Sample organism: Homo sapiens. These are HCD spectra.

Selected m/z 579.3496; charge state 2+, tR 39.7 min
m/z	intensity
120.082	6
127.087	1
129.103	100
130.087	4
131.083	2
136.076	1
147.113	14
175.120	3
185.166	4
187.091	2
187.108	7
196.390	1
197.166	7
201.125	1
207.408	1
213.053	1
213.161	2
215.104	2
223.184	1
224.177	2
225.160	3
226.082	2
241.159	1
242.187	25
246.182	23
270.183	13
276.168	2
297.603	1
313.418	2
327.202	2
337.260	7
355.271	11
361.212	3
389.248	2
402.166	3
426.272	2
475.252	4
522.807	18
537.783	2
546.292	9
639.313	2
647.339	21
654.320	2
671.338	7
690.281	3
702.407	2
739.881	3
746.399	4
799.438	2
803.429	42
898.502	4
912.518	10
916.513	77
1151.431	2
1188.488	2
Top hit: LKLGVTANDVK, firm
Modifications: none
Calculated monoisotopic mass: 1156.6816 Da
Precursor mass error: +2.7 ppm
Intensity explained: 84%
Observed mass: 1156.685 Da
Peak identities: 129.103 (y1-18), 130.087 (y1-17), 147.113 (y1), 187.108 (int DV-28), 201.125 (int VT), 215.104 (int DV), 224.177 (b2-18), 225.160 (b2-17), 242.187 (b2), 246.182 (y2), 270.183 (int LGV), 337.260 (b3-18), 355.271 (b3), 361.212 (y3), 402.166 (int TAND), 475.252 (y4), 522.807 (y10^2), 546.292 (y5), 647.339 (y6), 803.429 (y8), 898.502 (y9-18), 912.518 (b9), 916.513 (y9)